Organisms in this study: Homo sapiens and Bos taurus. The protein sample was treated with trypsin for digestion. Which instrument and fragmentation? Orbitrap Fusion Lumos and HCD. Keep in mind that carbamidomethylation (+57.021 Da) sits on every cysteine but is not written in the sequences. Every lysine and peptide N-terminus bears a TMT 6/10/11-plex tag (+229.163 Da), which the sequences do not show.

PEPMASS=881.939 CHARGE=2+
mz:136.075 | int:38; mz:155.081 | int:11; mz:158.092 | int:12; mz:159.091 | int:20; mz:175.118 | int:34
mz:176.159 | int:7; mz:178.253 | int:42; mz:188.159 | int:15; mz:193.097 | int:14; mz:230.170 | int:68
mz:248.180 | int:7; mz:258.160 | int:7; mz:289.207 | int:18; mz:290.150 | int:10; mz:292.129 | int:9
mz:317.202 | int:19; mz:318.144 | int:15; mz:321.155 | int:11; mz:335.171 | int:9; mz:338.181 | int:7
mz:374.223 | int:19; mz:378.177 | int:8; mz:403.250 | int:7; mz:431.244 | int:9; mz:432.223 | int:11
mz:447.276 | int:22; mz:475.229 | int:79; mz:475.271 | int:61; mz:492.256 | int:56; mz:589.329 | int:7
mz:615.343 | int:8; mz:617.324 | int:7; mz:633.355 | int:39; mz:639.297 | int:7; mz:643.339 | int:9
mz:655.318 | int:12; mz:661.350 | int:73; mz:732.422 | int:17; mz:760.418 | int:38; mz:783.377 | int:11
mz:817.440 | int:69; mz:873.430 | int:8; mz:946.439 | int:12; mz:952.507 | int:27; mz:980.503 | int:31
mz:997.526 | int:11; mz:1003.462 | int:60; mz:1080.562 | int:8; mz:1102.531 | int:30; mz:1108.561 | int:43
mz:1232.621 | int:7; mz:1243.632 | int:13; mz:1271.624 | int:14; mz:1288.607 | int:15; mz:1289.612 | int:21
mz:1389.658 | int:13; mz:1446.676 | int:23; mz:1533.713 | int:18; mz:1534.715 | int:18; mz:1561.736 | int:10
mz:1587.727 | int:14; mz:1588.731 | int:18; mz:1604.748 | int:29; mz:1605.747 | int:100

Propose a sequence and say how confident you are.
SGTWVGYQYPGYR
Confidence: firm
Also possible: none in contention

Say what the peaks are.
y1 175.118, y2 338.181, y4 492.256, y5 655.318, y6 783.377, y7 946.439, y8 1003.462, y9 1102.531, y10 1288.607, y11 1389.658, y12 1446.676, b1 317.202, b2 374.223, b3 475.271, b4 661.350, b5 760.418, b6 817.440, b7 980.503, b8 1108.561, b9 1271.624, y1-NH3 158.092, y2-NH3 321.155, y3-NH3 378.177, y4-NH3 475.229, b4-H2O 643.339, a1 289.207, a3 447.276, a4 633.355, a5 732.422, a7 952.507, a8 1080.562, a9 1243.632, precursor-NH3++ 873.430, internal-PG 155.081, internal-YQ 292.129, internal-YPG 318.144, immonium Y 136.075, immonium W 159.091, tag ion 230.170, y10 isotope 1289.612

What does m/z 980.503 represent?
The signal at m/z 980.503 corresponds to b7, namely the first 7 residues (SGTWVGY), charge 1+.

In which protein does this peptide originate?
Beta-crystallin B2 (CRYBB2, P43320, Homo sapiens), residues 148 to 160 (shared; other genes: 3).